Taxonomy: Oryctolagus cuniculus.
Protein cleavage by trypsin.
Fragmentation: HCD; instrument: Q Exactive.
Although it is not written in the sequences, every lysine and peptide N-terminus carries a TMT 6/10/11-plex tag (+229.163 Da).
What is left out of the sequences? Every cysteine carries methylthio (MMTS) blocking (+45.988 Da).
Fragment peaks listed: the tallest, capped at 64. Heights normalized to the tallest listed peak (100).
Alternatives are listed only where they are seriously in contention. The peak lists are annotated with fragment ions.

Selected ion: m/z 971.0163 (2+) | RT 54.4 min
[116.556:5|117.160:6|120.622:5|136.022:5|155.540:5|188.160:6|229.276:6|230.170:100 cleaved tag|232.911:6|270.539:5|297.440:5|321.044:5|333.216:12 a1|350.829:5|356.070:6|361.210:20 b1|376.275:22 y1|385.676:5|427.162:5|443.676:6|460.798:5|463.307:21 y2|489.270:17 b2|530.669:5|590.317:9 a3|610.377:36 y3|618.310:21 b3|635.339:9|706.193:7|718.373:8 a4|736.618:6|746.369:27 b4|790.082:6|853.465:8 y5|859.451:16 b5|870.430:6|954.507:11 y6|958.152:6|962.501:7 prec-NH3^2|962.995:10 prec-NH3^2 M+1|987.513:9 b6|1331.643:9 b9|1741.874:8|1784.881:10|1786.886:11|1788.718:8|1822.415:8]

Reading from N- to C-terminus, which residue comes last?
Lysine, K.

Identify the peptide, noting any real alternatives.
MQEQLQTQDFSK
Certainty: confident, 99%

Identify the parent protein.
EH domain-containing protein 1 (EHD1, U3KMU7), residues 373 to 384.

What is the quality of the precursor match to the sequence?
The calculated m/z equals 971.0112; accordingly, the error equals +5.2 ppm.

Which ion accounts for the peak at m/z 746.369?
m/z 746.369, ion b4, the first 4 residues (MQEQ), charge 1+.